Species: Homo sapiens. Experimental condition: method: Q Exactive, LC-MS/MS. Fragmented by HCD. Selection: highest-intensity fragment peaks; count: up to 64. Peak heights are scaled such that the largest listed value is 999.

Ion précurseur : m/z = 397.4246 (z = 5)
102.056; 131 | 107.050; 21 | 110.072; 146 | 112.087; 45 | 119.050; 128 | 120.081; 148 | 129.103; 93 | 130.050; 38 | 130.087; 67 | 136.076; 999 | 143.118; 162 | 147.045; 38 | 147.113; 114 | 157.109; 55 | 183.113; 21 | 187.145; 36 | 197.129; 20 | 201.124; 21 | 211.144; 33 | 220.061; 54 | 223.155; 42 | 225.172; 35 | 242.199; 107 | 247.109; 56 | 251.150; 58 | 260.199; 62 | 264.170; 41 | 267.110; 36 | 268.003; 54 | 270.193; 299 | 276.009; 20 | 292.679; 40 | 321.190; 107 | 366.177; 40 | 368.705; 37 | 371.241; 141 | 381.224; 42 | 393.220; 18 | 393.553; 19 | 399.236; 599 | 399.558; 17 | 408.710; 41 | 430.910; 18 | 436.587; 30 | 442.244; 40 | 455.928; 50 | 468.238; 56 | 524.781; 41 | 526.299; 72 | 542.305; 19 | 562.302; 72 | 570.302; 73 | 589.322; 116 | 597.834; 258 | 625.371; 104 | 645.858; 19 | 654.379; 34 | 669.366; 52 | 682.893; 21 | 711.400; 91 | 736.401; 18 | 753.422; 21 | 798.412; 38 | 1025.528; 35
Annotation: 147.113 y1 +K, 260.199 y2 +I, 526.299 y4 +EH, 625.371 y5 +V, 753.422 y6 +Q, 597.834 y10^2, 654.379 y11^2 +L, 436.587 y11^3, 682.893 y12^2 +G, 711.400 y13^2 +G, 270.193 b2 +RL, 399.236 b3 +E, 562.302 b4 +Y, 129.103 y1-H2O, 130.087 y1-NH3, 736.401 y6-NH3, 368.705 y6-NH3^2, 589.322 y10-NH3^2, 645.858 y11-NH3^2, 381.224 b3-H2O, 242.199 a2, 371.241 a3, 223.155 int HI-CO, 251.150 int HI, 267.110 int EH, 366.177 int VEH, 442.244 int GREV, 102.056 Imm-E, 110.072 Imm-H, 112.087 Imm-R-NH3, 136.076 Imm-Y
Proposed sequence: RLEYGGLGREVQVEHIK [almost certain]
Modifications: none
Elemental formula: C87H143N27O26
Calculated monoisotopic mass: 1982.0698 Da
Share of listed intensity explained: 71%
Species: Homo sapiens
Precursor neutral mass: 1982.087 Da
Order taken from the database: R1-L2, G8-V11, E14-H15